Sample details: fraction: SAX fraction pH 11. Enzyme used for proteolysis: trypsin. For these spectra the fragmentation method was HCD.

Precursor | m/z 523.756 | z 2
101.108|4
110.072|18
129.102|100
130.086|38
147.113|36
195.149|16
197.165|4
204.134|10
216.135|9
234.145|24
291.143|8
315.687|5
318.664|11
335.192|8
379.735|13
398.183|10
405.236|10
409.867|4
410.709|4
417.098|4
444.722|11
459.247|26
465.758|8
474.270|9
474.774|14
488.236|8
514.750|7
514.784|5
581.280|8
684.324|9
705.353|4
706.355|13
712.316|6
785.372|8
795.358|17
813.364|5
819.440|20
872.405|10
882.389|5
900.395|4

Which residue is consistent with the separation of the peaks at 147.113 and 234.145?
The distance between the peaks is 87.032, which fits the residue mass of serine (S), 87.032.

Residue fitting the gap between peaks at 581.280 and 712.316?
Subtraction gives 131.036, which matches the residue mass of methionine (M) (131.040).

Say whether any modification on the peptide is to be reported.
No, there is none to report.

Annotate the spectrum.
y1 = 147.113 | y2 = 234.145 | y3 = 335.192 | y7++ = 444.722 | y8++ = 488.236 | b5 = 581.280 | b5++ = 291.143 | b6 = 712.316 | b7 = 813.364 | b8 = 900.395 | y1-H2O = 129.102 | y1-NH3 = 130.086 | y2-H2O = 216.135 | b7-H2O = 795.358 | b7-H2O++ = 398.183 | b8-H2O = 882.389 | a6 = 684.324 | a7 = 785.372 | a8 = 872.405 | parent-H2O++ = 514.750 | imm(K) = 101.108 | imm(H) = 110.072

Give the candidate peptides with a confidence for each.
ASHREMTSK
Confidence: 0.99

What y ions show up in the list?
y1, y2, y3, y7 and y8.

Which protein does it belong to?
Programmed cell death protein 4 (Pdcd4, Q61823), residues 213 to 221.